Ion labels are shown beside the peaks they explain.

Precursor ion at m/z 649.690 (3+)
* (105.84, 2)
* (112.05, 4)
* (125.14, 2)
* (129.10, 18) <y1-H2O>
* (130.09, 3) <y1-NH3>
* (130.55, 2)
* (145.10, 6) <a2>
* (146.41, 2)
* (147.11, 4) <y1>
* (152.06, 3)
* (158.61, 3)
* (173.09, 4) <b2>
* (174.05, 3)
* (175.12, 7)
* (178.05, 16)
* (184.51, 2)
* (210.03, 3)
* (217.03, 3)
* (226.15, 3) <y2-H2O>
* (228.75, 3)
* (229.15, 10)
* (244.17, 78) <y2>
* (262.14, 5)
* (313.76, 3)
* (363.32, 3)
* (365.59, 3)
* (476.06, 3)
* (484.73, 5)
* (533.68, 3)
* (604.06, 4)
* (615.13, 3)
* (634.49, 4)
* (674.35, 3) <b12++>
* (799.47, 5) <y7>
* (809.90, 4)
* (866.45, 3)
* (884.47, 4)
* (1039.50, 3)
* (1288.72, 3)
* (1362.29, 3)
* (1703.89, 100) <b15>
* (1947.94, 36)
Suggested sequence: TADQYKITNIAQLKDPK
How sure: 0.90
Formula: C86H143N23O28
Intensity explained: 59%
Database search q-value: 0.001
Source protein: Glycine betaine/proline betaine-binding periplasmic protein (proX, P0AFM3)
Position in protein: 123-139
Species: Escherichia coli
Order taken from the database: T1-A2, D3-I10, A11-Q12, L13-D15

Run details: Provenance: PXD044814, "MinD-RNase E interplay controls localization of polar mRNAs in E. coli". Sampled organism(s): Escherichia coli. Minicells purified and lysed; anti-GFP pull-down of MS2-GFP-bound mRNA-protein complexes; on-bead trypsin digestion, C18 stage tips; nano-UPLC (Easy-nLC1000) 240-min gradient on Q Exactive Plus, HCD; MaxQuant/Perseus analysis. Experimental condition: strain: chi1488 (minicell-producing); material: minicells (cell poles); extract: anti-GFP pull-down of MS2-GFP-bound RNA, on-bead tryptic digest. The proteins underwent trypsin digestion. Instrument of acquisition: Q Exactive Plus. Multiply charged fragments may be listed at their singly charged m/z, since the data were charge-deconvoluted.